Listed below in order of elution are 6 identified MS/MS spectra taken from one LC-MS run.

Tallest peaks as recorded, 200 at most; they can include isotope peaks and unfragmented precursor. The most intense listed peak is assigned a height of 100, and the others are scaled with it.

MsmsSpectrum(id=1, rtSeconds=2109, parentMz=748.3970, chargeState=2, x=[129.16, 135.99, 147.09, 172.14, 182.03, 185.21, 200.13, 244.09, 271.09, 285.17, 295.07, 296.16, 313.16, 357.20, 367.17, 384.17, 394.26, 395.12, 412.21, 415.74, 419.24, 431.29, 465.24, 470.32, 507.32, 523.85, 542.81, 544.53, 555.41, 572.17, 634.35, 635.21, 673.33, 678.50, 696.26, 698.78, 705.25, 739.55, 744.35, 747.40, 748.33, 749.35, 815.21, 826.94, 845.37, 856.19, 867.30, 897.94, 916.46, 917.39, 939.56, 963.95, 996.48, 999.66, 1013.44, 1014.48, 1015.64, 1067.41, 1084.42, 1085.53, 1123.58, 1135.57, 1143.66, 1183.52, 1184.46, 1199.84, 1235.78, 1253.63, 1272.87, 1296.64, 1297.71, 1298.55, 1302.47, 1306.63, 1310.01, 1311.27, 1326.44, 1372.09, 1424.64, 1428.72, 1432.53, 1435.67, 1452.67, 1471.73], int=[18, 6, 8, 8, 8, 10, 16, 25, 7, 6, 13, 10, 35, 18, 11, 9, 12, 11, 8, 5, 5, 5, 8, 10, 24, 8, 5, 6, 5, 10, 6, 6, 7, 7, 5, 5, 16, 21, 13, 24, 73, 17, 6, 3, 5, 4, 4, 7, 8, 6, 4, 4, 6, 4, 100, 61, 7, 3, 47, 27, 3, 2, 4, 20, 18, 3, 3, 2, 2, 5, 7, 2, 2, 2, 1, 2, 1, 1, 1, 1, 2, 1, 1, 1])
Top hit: QALVAPGDAEIQQR
Est. probability: 0.99
Other contenders: none
Peak annotations:
| m/z | ion |
|---|---|
| 172.14 | a2+ |
| 182.03 | b2-H2O+ |
| 200.13 | b2+ |
| 295.07 | b3-H2O+ |
| 313.16 | b3+ |
| 384.17 | a4+ |
| 394.26 | b4-H2O+ |
| 412.21 | b4+ |
| 431.29 | y3+ |
| 465.24 | b5-H2O+ |
| 507.32 | y9++ |
| 542.81 | y10++ |
| 673.33 | y5+ |
| 739.55 | parent-H2O++ |
| 744.35 | y6+ |
| 916.46 | y8+ |
| 996.48 | y9-NH3+ |
| 1013.44 | y9+ |
| 1014.48 | y9+ M+1 |
| 1067.41 | y10-NH3+ |
| 1084.42 | y10+ |
| 1085.53 | y10+ M+1 |
| 1183.52 | y11+ |
| 1184.46 | y11+ M+1 |
| 1296.64 | y12+ |

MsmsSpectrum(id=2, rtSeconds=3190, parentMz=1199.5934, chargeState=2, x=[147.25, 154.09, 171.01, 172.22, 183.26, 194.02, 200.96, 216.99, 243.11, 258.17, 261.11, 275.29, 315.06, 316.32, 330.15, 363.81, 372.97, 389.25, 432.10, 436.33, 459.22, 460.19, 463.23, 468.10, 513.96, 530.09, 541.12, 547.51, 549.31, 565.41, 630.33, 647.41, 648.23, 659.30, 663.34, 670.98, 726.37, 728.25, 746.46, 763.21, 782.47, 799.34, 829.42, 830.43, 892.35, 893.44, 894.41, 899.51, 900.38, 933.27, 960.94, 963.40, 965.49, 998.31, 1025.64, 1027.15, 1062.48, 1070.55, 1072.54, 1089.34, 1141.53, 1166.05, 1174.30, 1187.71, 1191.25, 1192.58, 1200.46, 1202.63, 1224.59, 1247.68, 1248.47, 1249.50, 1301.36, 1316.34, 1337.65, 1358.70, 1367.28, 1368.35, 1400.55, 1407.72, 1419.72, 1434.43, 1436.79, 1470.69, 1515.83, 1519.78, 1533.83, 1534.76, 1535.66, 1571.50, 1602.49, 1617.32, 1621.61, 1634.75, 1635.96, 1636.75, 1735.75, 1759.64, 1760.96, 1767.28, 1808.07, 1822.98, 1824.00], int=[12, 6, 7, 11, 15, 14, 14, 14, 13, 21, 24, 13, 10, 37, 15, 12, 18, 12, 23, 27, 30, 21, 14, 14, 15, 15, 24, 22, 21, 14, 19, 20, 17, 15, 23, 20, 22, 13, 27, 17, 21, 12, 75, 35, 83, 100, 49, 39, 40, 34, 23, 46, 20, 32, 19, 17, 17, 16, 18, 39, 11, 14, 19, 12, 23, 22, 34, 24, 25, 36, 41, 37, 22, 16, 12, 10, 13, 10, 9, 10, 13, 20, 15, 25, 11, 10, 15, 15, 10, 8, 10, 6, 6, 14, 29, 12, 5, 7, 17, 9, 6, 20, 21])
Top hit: FLSEVSTTGTQGGAVAPM[Oxidation]TGTIEK
Est. probability: 0.99
Other contenders: none
Peak annotations:
| m/z | ion |
|---|---|
| 147.25 | y1+ |
| 243.11 | b2-H2O+ |
| 258.17 | y2-H2O+ |
| 261.11 | b2+ |
| 330.15 | b3-H2O+ |
| 389.25 | y3+ |
| 459.22 | b4-H2O+ |
| 547.51 | y5+ |
| 630.33 | y6-H2O+ |
| 663.34 | b6+ |
| 746.46 | b7-H2O+ |
| 892.35 | y8+ |
| 963.40 | y9+ |
| 1062.48 | y10+ |
| 1247.68 | y13+ |
| 1248.47 | b13-NH3+ |
| 1249.50 | b13-NH3+ M+1 |
| 1358.70 | y14-NH3+ |
| 1533.83 | y16+ |
| 1534.76 | y16+ M+1 |
| 1634.75 | y17+ |
| 1735.75 | y18+ |
| 1822.98 | y19+ |
| 1824.00 | y19+ M+1 |

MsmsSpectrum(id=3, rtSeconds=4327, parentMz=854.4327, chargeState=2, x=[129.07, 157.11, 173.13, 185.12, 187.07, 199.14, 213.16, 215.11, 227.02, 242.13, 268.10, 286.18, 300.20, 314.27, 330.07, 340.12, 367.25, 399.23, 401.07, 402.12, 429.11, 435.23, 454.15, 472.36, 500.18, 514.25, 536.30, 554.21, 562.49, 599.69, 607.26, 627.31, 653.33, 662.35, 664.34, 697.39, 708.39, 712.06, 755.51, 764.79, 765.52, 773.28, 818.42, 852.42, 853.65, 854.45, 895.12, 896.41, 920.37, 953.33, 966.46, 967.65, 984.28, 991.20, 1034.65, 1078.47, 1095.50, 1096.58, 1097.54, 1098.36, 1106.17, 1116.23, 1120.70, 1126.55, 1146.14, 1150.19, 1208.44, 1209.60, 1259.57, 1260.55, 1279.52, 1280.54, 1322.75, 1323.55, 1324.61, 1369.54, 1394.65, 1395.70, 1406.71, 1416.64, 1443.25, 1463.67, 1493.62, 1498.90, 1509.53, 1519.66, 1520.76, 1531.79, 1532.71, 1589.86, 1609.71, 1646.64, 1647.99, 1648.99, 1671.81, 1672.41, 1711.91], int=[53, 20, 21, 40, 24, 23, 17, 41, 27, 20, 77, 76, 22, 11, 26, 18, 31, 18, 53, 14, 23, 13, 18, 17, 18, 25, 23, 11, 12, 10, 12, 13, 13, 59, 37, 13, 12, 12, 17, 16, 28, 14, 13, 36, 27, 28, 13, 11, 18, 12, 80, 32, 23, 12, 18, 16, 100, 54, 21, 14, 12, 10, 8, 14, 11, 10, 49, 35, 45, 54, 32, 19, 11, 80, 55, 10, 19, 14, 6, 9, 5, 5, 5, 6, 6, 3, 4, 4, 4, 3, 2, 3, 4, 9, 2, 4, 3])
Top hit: VDVDALENSTGATFIR
Est. probability: 0.99
Other contenders: none
Peak annotations:
| m/z | ion |
|---|---|
| 157.11 | y1-H2O+ |
| 187.07 | a2+ |
| 215.11 | b2+ |
| 286.18 | a3+ |
| 314.27 | b3+ |
| 429.11 | b4+ |
| 435.23 | y3+ |
| 500.18 | b5+ |
| 536.30 | y4+ |
| 607.26 | y5+ |
| 664.34 | y6+ |
| 765.52 | y7+ |
| 852.42 | y8+ |
| 966.46 | y9+ |
| 967.65 | y9+ M+1 |
| 1078.47 | y10-NH3+ |
| 1095.50 | y10+ |
| 1096.58 | y10+ M+1 |
| 1208.44 | y11+ |
| 1209.60 | y11+ M+1 |
| 1279.52 | y12+ |
| 1280.54 | y12+ M+1 |
| 1394.65 | y13+ |
| 1395.70 | y13+ M+1 |
| 1493.62 | y14+ |

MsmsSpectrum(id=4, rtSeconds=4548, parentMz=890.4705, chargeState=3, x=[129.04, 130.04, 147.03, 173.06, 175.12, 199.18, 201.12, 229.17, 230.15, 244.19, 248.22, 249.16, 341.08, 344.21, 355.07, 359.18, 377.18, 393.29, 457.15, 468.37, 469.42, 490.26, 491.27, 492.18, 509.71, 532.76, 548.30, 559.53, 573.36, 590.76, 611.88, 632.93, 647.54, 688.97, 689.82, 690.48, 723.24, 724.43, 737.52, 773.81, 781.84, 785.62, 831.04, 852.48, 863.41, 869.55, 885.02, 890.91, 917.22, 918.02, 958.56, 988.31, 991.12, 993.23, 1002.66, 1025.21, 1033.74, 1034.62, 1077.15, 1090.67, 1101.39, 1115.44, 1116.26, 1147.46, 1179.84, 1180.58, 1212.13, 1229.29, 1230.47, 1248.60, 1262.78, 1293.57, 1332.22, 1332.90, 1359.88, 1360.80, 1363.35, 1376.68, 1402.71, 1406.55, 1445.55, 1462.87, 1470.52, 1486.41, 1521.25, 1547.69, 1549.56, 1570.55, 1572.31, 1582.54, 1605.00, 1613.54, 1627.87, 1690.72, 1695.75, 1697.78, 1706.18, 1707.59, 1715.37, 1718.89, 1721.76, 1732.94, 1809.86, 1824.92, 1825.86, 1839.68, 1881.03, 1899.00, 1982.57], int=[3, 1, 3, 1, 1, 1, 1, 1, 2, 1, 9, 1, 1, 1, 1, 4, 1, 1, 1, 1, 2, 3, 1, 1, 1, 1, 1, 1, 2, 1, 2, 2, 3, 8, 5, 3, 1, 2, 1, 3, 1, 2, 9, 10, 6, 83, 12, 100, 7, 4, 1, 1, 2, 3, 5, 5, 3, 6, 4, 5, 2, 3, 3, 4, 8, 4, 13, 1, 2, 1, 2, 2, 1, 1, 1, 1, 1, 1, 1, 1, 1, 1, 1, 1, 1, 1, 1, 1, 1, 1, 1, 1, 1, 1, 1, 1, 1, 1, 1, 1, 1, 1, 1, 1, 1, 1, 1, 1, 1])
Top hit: DLPRIEGRPGATLPPM[Oxidation]DFSILETK
Est. probability: 0.99
Other contenders: none
Peak annotations:
| m/z | ion |
|---|---|
| 147.03 | y1+ |
| 230.15 | y2-H2O+ |
| 248.22 | y2+ |
| 359.18 | y3-H2O+ |
| 469.42 | b8++ |
| 490.26 | y4+ |
| 491.27 | y4+ M+1 |
| 611.88 | b17+++ |
| 647.54 | y11++ |
| 688.97 | b13++ |
| 690.48 | y6+ |
| 852.48 | y23+++ |
| 917.22 | b17++ |
| 1025.21 | b19-H2O++ |
| 1034.62 | b9+ |
| 1090.67 | b20++ |
| 1147.46 | b21++ |

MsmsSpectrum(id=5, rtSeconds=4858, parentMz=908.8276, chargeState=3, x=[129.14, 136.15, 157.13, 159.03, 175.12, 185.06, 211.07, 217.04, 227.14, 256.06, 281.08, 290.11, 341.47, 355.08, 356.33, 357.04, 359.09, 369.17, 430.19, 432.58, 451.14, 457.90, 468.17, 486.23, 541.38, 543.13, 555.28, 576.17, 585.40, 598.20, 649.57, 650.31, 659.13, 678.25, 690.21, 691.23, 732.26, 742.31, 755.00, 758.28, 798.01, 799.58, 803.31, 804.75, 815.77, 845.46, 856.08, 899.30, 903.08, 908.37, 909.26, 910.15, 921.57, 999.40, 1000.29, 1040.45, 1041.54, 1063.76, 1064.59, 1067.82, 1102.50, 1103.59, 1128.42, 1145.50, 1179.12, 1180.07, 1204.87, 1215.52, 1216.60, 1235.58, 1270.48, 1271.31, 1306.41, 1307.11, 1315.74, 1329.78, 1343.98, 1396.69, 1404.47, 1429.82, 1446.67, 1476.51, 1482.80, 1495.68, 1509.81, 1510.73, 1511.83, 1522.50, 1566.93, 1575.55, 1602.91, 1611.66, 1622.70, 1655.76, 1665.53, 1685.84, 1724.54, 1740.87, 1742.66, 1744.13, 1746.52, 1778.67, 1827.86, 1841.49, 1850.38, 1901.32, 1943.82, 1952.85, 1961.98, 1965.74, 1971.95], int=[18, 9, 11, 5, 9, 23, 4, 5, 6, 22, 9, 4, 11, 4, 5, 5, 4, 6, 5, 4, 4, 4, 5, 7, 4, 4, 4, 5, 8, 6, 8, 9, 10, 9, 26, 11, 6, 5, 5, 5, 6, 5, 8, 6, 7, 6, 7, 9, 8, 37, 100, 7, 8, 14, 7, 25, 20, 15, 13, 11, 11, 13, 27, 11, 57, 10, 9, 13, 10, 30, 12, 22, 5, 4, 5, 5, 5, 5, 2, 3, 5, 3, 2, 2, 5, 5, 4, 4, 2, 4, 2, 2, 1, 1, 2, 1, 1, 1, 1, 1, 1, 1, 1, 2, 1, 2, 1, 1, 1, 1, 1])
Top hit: LAAITEEGVERQVILGNQLPRFPSS
Est. probability: 0.99
Other contenders: none
Peak annotations:
| m/z | ion |
|---|---|
| 157.13 | a2+ |
| 185.06 | b2+ |
| 256.06 | b3+ |
| 290.11 | y3+ |
| 369.17 | b4+ |
| 576.17 | y5-NH3+ |
| 585.40 | b11++ |
| 649.57 | b12++ |
| 690.21 | y6+ |
| 691.23 | y6+ M+1 |
| 803.31 | y7+ |
| 903.08 | parent-H2O+++ |
| 999.40 | y18++ |
| 1063.76 | y19++ |
| 1102.50 | y10+ |
| 1128.42 | y20++ |
| 1215.52 | y11+ |
| 1216.60 | y11+ M+1 |
| 1235.58 | y22++ |
| 1270.48 | y23++ |
| 1306.41 | y24++ |
| 1396.69 | b13+ |
| 1509.81 | b14+ |
| 1510.73 | b14+ M+1 |
| 1622.70 | b15+ |

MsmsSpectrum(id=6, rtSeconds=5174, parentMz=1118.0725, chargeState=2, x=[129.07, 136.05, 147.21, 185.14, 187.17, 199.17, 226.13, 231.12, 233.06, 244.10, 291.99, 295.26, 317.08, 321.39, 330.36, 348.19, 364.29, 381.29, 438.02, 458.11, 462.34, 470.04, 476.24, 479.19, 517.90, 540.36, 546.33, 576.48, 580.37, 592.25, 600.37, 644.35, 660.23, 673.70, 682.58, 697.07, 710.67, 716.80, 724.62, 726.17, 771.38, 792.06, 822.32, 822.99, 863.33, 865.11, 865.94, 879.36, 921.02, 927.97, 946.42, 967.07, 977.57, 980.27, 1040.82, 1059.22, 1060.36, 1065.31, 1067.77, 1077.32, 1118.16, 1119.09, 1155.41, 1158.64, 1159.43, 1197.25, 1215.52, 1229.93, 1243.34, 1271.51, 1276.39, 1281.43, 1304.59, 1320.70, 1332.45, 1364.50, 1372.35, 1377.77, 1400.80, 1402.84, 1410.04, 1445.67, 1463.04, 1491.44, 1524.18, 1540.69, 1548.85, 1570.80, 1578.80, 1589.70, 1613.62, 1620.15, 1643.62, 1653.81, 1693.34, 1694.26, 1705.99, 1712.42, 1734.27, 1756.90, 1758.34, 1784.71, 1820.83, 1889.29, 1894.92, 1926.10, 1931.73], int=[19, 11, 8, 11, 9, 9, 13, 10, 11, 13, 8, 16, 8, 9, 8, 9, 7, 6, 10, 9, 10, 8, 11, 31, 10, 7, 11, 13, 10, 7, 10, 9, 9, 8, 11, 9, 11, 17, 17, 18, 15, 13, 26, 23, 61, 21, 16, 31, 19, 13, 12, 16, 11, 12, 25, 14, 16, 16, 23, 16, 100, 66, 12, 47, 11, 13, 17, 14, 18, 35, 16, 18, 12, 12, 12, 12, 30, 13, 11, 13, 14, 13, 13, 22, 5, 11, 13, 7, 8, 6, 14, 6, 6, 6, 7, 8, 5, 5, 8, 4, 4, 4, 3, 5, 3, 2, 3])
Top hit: RFSPMEDPVVIEKDLPSYL
Est. probability: 0.99
Other contenders: none
Peak annotations:
| m/z | ion |
|---|---|
| 129.07 | a1+ |
| 136.05 | Y immonium |
| 295.26 | y2+ |
| 479.19 | y4+ |
| 592.25 | y5+ |
| 822.32 | b14++ |
| 863.33 | b7+ |
| 879.36 | b15++ |
| 946.42 | y8-H2O+ |
| 1077.32 | y9+ |
| 1158.64 | b10+ |
| 1271.51 | b11+ |
| 1400.80 | b12+ |
| 1643.62 | b14+ |
| 1756.90 | b15+ |
| 1931.73 | y17+ |

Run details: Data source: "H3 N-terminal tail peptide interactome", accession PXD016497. Sample: Xenopus laevis. Sample conditions: material: egg extract; extract: biotinylated H3.3 N-terminal tail peptide pull-down, streptavidin beads. Digestion of the proteins employed trypsin. The fragmentation method was HCD, and the measurements were made on Orbitrap Fusion. Expect fragment mass errors of up to 0.5 m/z.